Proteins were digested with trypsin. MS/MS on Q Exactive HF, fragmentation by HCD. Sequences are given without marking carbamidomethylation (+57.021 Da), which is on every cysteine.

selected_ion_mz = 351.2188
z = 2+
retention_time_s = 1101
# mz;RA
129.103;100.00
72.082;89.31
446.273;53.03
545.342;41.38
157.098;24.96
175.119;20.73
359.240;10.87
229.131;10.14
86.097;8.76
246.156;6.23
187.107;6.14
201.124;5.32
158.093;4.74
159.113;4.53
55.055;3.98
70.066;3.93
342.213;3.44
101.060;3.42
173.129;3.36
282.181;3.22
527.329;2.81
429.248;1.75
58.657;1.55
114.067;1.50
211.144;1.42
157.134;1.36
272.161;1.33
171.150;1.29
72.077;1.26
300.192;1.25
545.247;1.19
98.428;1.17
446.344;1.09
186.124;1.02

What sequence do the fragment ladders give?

Precursor neutral mass is 700.423 Da (m/z 351.2188, charge state 2+).

y series (read from the C-terminus; start 19.018, water plus a proton):
y1 175.119: +156.101 = R
y2 246.156: +71.037 = A
y3 359.240: +113.084 = L/I
y4 446.273: +87.033 = S
y5 545.342: +99.069 = V
Gap between the last y ion and the whole peptide (MH+): 156.09 = perhaps R, or G + V (order unknown)

Putting the steps together: <gap 156.09>VSLAR. This is not a full sequence. L = Leu or Ile.

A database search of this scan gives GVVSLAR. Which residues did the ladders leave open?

The gap of 156.09 is GV, calculated 156.090.
Whole peptide: calculated 700.423 Da, measured 700.423.

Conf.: firm
Identified fragments: imm. V (72.08); imm. L/I (86.10); a2 (129.10); b2 (157.10); y1-17 (158.09); int VS-28 (159.11); int SL-28 (173.13); y1 (175.12); int VS (187.11); int SL (201.12); y2-17 (229.13); y2 (246.16); int SLA (272.16); int VSL-18 (282.18); int VSL (300.19); parent-18^2+ (342.21); y3 (359.24); y4-17 (429.25); y4 (446.27); y5 (545.34)